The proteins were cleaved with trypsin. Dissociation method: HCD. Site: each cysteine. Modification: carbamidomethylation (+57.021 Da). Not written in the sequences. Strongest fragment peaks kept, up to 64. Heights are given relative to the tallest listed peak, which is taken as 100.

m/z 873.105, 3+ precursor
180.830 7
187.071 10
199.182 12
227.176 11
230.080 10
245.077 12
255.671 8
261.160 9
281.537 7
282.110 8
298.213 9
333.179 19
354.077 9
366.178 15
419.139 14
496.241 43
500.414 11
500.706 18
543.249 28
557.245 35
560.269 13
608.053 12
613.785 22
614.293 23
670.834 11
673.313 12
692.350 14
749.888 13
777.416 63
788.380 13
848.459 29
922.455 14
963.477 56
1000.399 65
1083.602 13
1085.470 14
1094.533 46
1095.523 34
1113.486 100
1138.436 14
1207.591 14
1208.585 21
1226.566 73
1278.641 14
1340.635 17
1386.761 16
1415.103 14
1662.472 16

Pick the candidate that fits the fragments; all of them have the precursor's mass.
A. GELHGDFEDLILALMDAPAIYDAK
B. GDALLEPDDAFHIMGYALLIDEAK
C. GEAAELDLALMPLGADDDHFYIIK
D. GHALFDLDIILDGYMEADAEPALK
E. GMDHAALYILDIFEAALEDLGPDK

A, namely GELHGDFEDLILALMDAPAIYDAK.

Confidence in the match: 99%
Explained peaks: [(333.179, "y3"), (496.241, "y4"), (777.416, "y7"), (848.459, "y8"), (963.477, "y9"), (1094.533, "y10"), (1207.591, "y11"), (1278.641, "y12"), (187.071, "b2"), (1000.399, "b9"), (500.706, "b9(2+)"), (1113.486, "b10"), (557.245, "b10(2+)"), (1226.566, "b11"), (613.785, "b11(2+)"), (199.182, "int(LI-CO)"), (227.176, "int(LI)"), (245.077, "int(ED)"), (298.213, "int(ILA)"), (560.269, "int(PAIYD)"), (614.293, "b11(2+) 13C"), (1208.585, "y11 13C")]